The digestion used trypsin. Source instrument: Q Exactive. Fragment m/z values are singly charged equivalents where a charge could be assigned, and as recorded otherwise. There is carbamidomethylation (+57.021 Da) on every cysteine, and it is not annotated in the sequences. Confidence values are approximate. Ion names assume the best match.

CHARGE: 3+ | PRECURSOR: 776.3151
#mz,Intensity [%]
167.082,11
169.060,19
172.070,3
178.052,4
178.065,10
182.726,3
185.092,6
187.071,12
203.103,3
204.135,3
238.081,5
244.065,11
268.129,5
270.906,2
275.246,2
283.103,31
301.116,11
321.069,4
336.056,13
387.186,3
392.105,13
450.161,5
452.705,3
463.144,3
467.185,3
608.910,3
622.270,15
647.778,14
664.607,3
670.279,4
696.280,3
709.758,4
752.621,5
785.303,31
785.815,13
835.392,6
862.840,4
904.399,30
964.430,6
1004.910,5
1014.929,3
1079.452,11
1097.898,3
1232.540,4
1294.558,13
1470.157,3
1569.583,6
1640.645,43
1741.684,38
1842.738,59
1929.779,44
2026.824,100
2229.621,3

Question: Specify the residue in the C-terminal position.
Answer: Residue: lysine (K).

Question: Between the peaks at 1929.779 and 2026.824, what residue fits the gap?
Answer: Difference 97.045, in line with proline (P) (residue mass 97.053).

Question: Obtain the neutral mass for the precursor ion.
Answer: Computed: 2325.923 Da. Method: (m/z − 1.00728) × 3.

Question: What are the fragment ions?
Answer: 622.270 (y5), 835.392 (y7 +GR), 964.430 (y8 +E), 1079.452 (y9 +D), 1294.558 (y11 +SQ), 647.778 (y11 2+), 1569.583 (y13 +CD), 785.303 (y13 2+), 1640.645 (y14 +A), 1741.684 (y15 +T), 1842.738 (y16 +T), 1929.779 (y17 +S), 2026.824 (y18 +P), 187.071 (b2 +EG), 301.116 (b3 +N), 696.280 (y12-H2O 2+), 862.840 (y15-NH3 2+), 1004.910 (y18-H2O 2+), 169.060 (b2-H2O), 283.103 (b3-H2O), 467.185 (b5-H2O), 670.279 (b7-NH3), 167.082 (internal PS-H2O), 172.070 (internal GN), 185.092 (internal PS), 203.103 (internal TT), 387.186 (internal PSTT)

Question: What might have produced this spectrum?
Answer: {"EGNPSTTACDSQDEGRPCSMK": "99%"}

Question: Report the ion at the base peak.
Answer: m/z 2026.824 is labelled y18, which refers to the last 18 residues (PSTTACDSQDEGRPCSMK), charge 1+.

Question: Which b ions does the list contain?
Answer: b2 and b3.

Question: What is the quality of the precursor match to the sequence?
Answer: The m/z calculates to 776.3159, so the error is -1.1 ppm.

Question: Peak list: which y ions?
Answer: y5, y7, y8, y9, y11, y13, y14, y15, y16, y17 and y18.